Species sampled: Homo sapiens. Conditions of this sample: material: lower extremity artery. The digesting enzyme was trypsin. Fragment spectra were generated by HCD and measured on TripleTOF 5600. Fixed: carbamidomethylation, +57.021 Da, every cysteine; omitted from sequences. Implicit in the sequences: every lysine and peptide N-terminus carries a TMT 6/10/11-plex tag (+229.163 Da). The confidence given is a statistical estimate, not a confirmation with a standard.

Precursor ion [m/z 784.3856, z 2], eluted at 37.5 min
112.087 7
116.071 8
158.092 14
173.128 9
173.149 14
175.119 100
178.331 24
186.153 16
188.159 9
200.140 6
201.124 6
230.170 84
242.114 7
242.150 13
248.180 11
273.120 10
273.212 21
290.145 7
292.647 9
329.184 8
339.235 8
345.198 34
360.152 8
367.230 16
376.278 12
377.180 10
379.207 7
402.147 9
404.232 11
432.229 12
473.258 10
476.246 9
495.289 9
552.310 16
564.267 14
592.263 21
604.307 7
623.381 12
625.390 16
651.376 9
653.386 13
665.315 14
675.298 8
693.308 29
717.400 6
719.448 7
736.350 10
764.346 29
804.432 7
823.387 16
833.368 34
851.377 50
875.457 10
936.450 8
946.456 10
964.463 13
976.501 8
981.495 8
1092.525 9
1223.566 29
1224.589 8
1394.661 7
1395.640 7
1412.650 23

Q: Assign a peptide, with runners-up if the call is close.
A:
1. DSCTASLQVSDR (very strong)

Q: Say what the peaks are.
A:
  175.119 y1
  290.145 y2
  377.180 y3
  476.246 y4
  604.307 y5
  717.400 y6
  804.432 y7
  875.457 y8
  976.501 y9
  1223.566 y11
  345.198 b1
  432.229 b2
  592.263 b3
  693.308 b4
  764.346 b5
  851.377 b6
  964.463 b7
  1092.525 b8
  158.092 y1-17
  273.120 y2-17
  360.152 y3-17
  675.298 b4-18
  833.368 b6-18
  946.456 b7-18
  404.232 a2
  564.267 a3
  665.315 a4
  736.350 a5
  823.387 a6
  173.128 internal SL-28
  201.124 internal SL
  242.150 internal LQ
  329.184 internal SLQ
  112.087 imm. R-17
  230.170 whole tag

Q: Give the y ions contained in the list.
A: y1, y2, y3, y4, y5, y6, y7, y8, y9 and y11.

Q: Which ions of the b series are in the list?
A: b1, b2, b3, b4, b5, b6, b7 and b8.